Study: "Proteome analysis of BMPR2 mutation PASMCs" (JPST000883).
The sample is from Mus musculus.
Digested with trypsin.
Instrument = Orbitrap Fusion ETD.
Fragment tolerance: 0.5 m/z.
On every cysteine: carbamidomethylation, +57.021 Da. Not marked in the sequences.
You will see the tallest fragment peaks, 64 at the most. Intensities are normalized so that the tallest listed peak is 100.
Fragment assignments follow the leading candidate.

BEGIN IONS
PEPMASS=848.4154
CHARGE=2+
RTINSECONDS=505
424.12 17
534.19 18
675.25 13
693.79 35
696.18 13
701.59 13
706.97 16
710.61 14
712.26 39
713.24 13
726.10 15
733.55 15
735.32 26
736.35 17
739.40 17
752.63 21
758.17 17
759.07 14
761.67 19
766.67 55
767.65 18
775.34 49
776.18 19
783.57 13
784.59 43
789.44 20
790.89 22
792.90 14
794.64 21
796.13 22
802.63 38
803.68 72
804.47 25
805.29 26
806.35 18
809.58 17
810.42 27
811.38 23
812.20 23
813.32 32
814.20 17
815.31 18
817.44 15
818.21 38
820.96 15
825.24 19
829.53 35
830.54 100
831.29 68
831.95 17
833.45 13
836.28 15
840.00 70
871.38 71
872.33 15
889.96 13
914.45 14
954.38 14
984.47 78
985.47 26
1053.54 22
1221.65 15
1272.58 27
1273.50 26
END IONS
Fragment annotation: y3 424.12, y4-H2O 534.19, b11^2+ 693.79, y5 712.26, y5 isotope 713.24, b12^2+ 775.34, y6 825.24, b7 871.38, b7 isotope 872.33, y7 954.38, b8 984.47, b8 isotope 985.47, b10 1272.58, b10 isotope 1273.50
Peptide candidates:
- SNKQRQEICQNYK 0.99
Mods: only the fixed ones
Molecular formula: C69H114N24O24S
Calculated mass: 1694.8159 Da
Mass error: +0.2 ppm
Share of listed intensity explained: 26%
Bonds covered: 6 of 12
Residues whose order the peaks leave open: S1-Q6, C9-Q10